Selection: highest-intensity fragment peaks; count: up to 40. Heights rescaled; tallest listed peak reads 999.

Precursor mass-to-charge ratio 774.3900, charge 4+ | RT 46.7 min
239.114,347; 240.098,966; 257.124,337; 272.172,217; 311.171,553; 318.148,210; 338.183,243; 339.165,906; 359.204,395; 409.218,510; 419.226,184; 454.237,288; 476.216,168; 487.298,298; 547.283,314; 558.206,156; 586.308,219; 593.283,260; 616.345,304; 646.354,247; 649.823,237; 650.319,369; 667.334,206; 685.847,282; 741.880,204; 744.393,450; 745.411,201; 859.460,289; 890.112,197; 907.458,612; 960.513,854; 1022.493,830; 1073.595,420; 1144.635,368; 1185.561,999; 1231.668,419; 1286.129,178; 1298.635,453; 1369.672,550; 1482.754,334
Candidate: QQVAPTDDETGKELVLALYDYQEKSPR with an M+1 precursor 90%
Mods: none | Formula: C135H213N35O48 | Theoretical neutral mass: 3092.5302 Da | Explained intensity: 66% | Cleavages seen: 12 of 26 | Protein: Spectrin alpha chain, non-erythrocytic 1 (SPTAN1, Q13813) | Residues: 958-984 | Protein's organism: Homo sapiens | Stretches of unproven order: V3-V15, P26-R27
Ions assigned:
* 239.114 = b2-H2O
* 240.098 = b2-NH3
* 257.124 = b2
* 272.172 = y2
* 338.183 = b3-H2O
* 339.165 = b3-NH3
* 359.204 = y3
* 409.218 = b4-H2O
* 454.237 = y7++
* 487.298 = y4
* 558.206 = internal PTDDE
* 593.283 = y9++
* 616.345 = y5
* 649.823 = y10++
* 650.319 = y10++ isotope
* 741.880 = y12++
* 744.393 = y6
* 907.458 = y7
* 1022.493 = y8
* 1185.561 = y9
* 1298.635 = y10
* 1369.672 = y11
* 1482.754 = y12
Probably co-isolated: GM[Oxidation]LSAITNVVQNTGK, 2+, precursor 774.91. Ions: b3 318.148, y4 419.226, b5 476.216, y5 547.283, y6 646.354, y8 859.460, y9 960.513, y10 1073.595, y11 1144.635, y12 1231.668

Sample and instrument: Sampled organism(s): Homo sapiens. Conditions of this sample: material: lung tissue; clinical group: lung squamous cell carcinoma tumor; method: label-free LC-MS/MS, Q Exactive, basic reversed-phase fractionation; fraction: bRPLC fraction 06. The peptides come from proteins digested with trypsin. Fragmented using HCD.